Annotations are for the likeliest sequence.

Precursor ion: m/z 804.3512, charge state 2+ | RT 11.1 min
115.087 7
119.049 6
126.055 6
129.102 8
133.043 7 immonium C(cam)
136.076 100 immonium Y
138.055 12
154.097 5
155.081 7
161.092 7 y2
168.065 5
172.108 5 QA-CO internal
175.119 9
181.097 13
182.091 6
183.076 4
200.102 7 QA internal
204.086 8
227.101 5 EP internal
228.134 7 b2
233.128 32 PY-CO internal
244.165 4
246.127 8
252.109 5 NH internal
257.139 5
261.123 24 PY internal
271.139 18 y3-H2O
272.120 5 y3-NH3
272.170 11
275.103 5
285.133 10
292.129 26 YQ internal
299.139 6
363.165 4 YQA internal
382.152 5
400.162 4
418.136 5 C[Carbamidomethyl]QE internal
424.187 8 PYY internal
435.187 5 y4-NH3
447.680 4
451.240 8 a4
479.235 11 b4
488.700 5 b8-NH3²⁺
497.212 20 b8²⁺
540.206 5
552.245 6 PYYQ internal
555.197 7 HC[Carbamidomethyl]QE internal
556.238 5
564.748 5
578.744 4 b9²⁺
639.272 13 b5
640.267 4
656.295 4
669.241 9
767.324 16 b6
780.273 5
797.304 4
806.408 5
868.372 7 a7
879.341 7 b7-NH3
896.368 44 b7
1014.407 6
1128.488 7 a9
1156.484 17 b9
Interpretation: VQNHC[Carbamidomethyl]QEPYYQAA [0.99]
Modified residues: carbamidomethylation on C5
Monoisotopic mass: 1606.6834 Da
Mass error: +2.7 ppm
Intensity explained: 68%
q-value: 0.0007
Source protein: Complement C1r subcomponent-like protein (C1RL, Q9NZP8)
Measured neutral mass: 1606.688 Da
Specificity: one end was not made by the enzyme
Stretches of unproven order: V1-Q2, N3-H4, Y10-Q11

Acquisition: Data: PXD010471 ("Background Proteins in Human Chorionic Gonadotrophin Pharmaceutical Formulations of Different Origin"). Sample origin: Homo sapiens. Proteins were proteolysed with trypsin. Instrument: Q Exactive; fragmentation: HCD.